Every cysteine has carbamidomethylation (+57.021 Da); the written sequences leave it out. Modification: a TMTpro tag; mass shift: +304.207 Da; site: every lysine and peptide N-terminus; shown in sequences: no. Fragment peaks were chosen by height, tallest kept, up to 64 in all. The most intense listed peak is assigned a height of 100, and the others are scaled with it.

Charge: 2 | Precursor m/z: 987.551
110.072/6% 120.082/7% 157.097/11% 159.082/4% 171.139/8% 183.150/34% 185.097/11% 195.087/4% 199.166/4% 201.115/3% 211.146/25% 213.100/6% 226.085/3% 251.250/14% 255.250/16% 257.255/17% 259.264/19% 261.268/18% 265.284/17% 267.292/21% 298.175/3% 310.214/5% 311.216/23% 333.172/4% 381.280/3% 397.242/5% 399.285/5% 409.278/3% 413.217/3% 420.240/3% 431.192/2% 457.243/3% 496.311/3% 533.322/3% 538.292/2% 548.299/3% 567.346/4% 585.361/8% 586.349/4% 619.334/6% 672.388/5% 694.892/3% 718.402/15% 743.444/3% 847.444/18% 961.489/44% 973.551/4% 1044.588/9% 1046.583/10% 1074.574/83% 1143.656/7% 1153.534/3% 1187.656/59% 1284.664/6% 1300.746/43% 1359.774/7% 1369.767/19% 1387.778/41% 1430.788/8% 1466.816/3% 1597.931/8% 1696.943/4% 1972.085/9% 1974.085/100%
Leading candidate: DLPITEAVFSALVTGH (uncertain, 55%); or none of these (uncertain, 45%)
Peak identities: 110.072 imm(H); 120.082 imm(F); 195.087 y2-H2O; 213.100 y2; 413.217 y4; 420.240 b1; 533.322 b2; 973.551 b6; 1044.588 b7; 1143.656 b8; 1430.788 b11-H2O; 1974.085 parent

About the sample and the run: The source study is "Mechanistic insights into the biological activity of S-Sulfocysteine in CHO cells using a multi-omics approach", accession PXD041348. The sample analysed here came from Cricetulus griseus. Experimental condition: run type: fraction series; strain: CHO-K1 GS; material: cells; extract: tryptic peptides, high pH reversed-phase fraction; fraction: fraction 3. Protease: trypsin. Data were collected on timsTOF Pro.